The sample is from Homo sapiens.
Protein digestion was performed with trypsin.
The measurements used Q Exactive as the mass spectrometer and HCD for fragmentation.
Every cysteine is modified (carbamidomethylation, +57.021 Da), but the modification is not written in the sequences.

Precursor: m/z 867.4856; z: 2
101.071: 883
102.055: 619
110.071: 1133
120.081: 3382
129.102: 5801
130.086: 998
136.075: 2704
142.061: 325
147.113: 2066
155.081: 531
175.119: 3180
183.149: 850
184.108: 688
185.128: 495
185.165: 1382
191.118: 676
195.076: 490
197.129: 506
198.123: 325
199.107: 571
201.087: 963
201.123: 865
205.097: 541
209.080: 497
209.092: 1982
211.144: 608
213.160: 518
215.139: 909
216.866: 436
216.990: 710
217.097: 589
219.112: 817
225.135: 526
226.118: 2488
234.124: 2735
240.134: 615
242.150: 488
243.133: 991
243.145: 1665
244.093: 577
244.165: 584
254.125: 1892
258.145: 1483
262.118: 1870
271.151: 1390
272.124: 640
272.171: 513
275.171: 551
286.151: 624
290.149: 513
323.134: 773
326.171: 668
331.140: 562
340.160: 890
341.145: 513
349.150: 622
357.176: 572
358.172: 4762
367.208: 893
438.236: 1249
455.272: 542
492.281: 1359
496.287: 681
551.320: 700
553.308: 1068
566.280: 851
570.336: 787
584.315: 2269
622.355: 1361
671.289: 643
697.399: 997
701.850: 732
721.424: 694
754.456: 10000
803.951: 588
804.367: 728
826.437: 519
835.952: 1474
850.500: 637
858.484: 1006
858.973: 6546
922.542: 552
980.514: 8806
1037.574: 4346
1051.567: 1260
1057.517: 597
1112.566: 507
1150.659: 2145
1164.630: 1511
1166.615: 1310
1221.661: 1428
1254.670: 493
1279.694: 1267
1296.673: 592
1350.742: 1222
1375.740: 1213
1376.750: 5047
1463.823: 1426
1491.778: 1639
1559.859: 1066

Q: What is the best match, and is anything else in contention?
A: NRLAELPADALGPLQR
Probability correct: 0.99
Could also be: none

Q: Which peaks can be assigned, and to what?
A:
imm(Q): 101.071
imm(E): 102.055
internal GP: 155.081
y1: 175.119
internal LP-CO: 183.149
internal LA: 185.128
internal AE: 201.087
internal LP: 211.144
internal EL-CO: 215.139
internal LQ: 242.150
internal EL: 243.133
b2-NH3: 254.125
b2: 271.151
y2-NH3: 286.151
internal DALG: 357.176
b3-NH3: 367.208
b4: 455.272
y4-NH3: 496.287
y5-NH3: 553.308
y5: 570.336
b5: 584.315
b6: 697.399
y7: 754.456
precursor-H2O^2: 858.484
precursor-NH3^2: 858.973
b9: 980.514
y10: 1037.574
y11: 1150.659
b11: 1164.630
b12: 1221.661
y12: 1279.694
y13: 1350.742
y14: 1463.823
b15: 1559.859